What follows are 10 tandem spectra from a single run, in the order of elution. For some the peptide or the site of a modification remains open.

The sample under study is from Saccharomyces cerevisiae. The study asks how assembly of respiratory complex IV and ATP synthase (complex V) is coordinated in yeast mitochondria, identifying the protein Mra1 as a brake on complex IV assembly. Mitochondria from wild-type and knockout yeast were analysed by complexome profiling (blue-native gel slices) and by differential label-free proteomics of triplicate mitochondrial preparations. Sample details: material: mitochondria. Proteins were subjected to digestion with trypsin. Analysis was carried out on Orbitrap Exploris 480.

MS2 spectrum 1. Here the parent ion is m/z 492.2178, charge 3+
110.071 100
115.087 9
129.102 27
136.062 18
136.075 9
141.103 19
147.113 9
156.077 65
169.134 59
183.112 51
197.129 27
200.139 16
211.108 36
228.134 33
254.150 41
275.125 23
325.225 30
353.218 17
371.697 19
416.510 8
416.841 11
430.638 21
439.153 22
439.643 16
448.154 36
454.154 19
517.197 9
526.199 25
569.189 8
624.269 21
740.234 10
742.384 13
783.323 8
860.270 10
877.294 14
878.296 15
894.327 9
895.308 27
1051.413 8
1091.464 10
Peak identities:
  110.07 imm H
  156.08 y1
  169.13 internal-PV-CO
  254.15 internal-PVG
  211.11 b2-NH3
  448.15 y7²⁺
  228.13 b2
  895.31 y7
  197.13 internal-PV
  526.20 y9²⁺
  275.13 y2-H2O
  439.15 y7-H2O²⁺
  353.22 internal-PVGV
  200.14 a2
  439.64 y7-NH3²⁺
  878.30 y7-H2O isotope
  877.29 y7-H2O
  416.84 y11³⁺ isotope
  740.23 internal-PNDD[+23.9581]HH
  517.20 y9-H2O²⁺
  416.51 y11³⁺
Peptide: LNPVGVPNDDHHH and an aluminium ion in place of three protons (+23.958 Da), position not fixed by the fragments (tentative, 40%)

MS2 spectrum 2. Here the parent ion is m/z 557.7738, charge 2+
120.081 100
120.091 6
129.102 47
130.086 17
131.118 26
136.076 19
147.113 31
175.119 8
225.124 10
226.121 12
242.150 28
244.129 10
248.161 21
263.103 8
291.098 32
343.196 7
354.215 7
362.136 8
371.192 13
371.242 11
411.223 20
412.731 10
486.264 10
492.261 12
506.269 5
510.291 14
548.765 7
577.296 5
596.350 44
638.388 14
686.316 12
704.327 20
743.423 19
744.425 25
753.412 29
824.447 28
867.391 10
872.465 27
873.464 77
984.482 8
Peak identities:
  120.08 imm F
  129.10 y1-H2O
  291.10 b2
  147.11 y1
  753.41 y6
  824.45 y7
  248.16 y2
  704.33 b6
  411.22 y3
  136.08 imm Y
  130.09 y1-NH3
  510.29 y4
  638.39 y5
  686.32 b6-H2O
  412.73 y7²⁺
  867.39 b7
  486.26 y8²⁺
  244.13 internal-DK
  263.10 a2
  362.14 b3
  548.77 prec-H2O²⁺
  343.20 internal-DKV
Peptide: [+27.9949]-DFADKVYTK (good, 90%)
Chemical formula: C51H75N11O17; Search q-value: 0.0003; Order taken from the database: none

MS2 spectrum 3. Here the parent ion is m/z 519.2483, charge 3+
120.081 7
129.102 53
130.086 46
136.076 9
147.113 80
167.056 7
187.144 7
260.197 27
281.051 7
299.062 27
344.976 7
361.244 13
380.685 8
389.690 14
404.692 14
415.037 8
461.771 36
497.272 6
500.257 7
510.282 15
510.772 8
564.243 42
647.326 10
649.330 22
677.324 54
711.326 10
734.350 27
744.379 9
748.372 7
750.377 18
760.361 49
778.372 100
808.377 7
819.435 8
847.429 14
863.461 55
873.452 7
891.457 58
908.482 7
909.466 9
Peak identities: no assignments
Peptide: unassigned

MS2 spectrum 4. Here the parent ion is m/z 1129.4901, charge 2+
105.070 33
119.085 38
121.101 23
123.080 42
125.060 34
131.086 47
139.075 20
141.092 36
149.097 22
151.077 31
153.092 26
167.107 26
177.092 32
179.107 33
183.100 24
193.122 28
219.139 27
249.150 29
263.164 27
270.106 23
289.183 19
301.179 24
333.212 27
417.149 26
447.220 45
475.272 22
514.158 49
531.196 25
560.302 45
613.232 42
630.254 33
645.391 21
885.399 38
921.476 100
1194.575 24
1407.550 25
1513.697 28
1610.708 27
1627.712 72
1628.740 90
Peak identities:
  921.48 y8
  1627.71 y15
  514.16 b5-NH3
  447.22 y4
  560.30 y5
  613.23 b6-NH3
  630.25 b6
  1513.70 y14
  1610.71 y15-NH3
  417.15 b4
  531.20 b5
  1194.58 y11
  270.11 b3
Peptide: DGPM[+15.9949]NVNGN[+0.9840]FGSEPTYLANDK picked at isotope +1 (fair, 80%); else DGPM[+15.9949]NVN[+0.9840]GNFGSEPTYLANDK picked at isotope +1 (speculative, 5%)

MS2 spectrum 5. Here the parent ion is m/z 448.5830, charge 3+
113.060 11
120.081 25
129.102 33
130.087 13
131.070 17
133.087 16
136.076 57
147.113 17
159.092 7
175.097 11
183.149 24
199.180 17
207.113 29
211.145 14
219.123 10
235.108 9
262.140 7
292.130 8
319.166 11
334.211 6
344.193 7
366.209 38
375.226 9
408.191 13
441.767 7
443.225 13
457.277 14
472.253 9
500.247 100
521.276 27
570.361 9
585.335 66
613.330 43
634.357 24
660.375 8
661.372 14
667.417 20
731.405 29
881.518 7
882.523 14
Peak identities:
  500.25 b4
  585.34 a5
  613.33 b5
  366.21 y6²⁺
  129.10 y1-H2O
  731.41 y6
  521.28 y4
  634.36 y5
  667.42 y6-CH4SO
  147.11 y1
  457.28 y4-CH4SO
  408.19 y3
  443.23 b3
  130.09 y1-NH3
  472.25 a4
  570.36 y5-CH4SO
  344.19 y3-CH4SO
  334.21 y6-CH4SO²⁺
Peptide: RE[+14.0157]E[+14.0157]GIPLLM[+15.9949]NK (tentative, 45%); else R[+14.0157]E[+14.0157]EGIPLLM[+15.9949]NK (speculative, 20%); else R[+14.0157]EE[+14.0157]GIPLLM[+15.9949]NK (speculative, 20%)

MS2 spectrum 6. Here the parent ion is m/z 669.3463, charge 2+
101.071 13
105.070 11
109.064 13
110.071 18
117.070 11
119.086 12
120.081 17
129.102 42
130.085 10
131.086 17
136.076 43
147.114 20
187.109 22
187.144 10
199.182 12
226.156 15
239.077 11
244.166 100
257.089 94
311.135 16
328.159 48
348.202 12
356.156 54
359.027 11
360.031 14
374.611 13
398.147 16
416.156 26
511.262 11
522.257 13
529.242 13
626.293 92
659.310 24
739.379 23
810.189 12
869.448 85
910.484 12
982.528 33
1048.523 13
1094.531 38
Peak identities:
  244.17 y2
  257.09 b3
  626.29 internal-PIHYD
  869.45 y7
  356.16 b4
  328.16 a4
  136.08 imm Y
  129.10 y1-H2O
  1094.53 b10
  982.53 y8
  416.16 internal-HYD
  659.31 y5
  147.11 y1
  110.07 imm H
  226.16 y2-H2O
  529.24 internal-IHYD
  522.26 y4
  348.20 internal-PIH
  239.08 b3-H2O
  130.09 y1-NH3
Peptide: [+27.9949]-GGNVLPIHYDPK (fair, 80%)

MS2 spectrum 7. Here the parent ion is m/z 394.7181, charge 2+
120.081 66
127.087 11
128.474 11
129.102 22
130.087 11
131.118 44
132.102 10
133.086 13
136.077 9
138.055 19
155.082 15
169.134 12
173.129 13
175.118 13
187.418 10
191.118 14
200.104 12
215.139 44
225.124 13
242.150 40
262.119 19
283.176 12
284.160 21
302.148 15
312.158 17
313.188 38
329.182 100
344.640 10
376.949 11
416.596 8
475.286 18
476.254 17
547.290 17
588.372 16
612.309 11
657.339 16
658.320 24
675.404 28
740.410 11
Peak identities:
  329.18 y3
  120.08 imm F
  215.14 y2
  242.15 b2
  313.19 b3
  658.32 y6-NH3
  262.12 internal-FN
  547.29 y5
  476.25 y4
  312.16 y3-NH3
  657.34 b6
  225.12 b2-NH3
  200.10 internal-QA
  132.10 y1
Peptide: IQAFNT[-18.0106]L (good, 90%)
Chemical formula: C37H57N9O10; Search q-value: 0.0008; Order taken from the database: I1-Q2

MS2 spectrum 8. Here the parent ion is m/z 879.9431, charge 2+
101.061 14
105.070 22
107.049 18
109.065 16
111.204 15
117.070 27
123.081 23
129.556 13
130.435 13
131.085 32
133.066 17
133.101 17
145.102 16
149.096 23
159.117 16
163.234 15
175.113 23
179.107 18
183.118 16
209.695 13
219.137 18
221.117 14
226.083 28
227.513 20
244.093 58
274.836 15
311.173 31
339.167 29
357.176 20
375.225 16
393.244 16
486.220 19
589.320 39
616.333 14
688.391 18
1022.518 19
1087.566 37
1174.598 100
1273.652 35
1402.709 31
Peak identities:
  1174.60 y11
  244.09 b2
  589.32 y5
  1087.57 y10
  1402.71 y13
  339.17 b3-H2O
  226.08 b2-H2O
  357.18 b3
  486.22 b4
  688.39 y6
  375.23 y3
Peptide: ENLEVSGENVVE[+14.0157]ADLK (good, 85%)
Chemical formula: C74H123N19O30; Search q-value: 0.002; Order taken from the database: E1-N2, G7-V10, E12-A13, D14-K16

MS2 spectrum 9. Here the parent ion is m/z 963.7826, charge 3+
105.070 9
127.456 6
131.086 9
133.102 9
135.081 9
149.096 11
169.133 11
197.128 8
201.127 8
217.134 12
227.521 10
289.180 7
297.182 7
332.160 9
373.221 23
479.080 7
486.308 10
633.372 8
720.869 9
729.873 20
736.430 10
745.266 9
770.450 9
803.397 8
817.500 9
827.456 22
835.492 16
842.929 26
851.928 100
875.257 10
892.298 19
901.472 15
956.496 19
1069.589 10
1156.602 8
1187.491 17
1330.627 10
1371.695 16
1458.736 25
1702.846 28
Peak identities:
  851.93 y16²⁺
  1702.85 y16
  842.93 y16-H2O²⁺
  1458.74 y14
  373.22 y3
  827.46 y7
  729.87 y14²⁺
  892.30 b7
  956.50 y8
  1187.49 b10
  1371.70 y13
  901.47 y17²⁺
  169.13 internal-PV-CO
  875.26 b7-NH3
  1069.59 y9
  486.31 y4
  745.27 b6
  720.87 y14-H2O²⁺
  332.16 internal-PFS
  803.40 y15²⁺
  1156.60 y10
  633.37 y5
  197.13 internal-PV
Peptide: IC[+47.9847]HDNNM[+15.9949]PVVPFSGGTSLEGHFLPTR (fair, 80%)

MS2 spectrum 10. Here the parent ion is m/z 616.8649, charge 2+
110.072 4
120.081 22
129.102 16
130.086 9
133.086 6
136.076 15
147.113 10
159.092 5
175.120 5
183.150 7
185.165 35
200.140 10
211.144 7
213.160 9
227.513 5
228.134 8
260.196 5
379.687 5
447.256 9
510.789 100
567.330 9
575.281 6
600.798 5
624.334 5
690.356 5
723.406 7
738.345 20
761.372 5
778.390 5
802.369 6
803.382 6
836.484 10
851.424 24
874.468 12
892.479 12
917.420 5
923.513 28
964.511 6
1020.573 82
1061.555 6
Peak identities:
  510.79 y9²⁺
  1020.57 y9
  185.17 a2
  923.51 y8
  129.10 y1-H2O
  874.47 b8
  836.48 y7
  147.11 y1
  567.33 y10²⁺
  130.09 y1-NH3
  213.16 b2
  211.14 internal-LP
  183.15 internal-LP-CO
  723.41 y6
  260.20 y2
  624.33 y5
Peptide: VLPSIVNEVLK and a sodium ion in place of a proton (+21.982 Da), position not fixed by the fragments (good, 90%)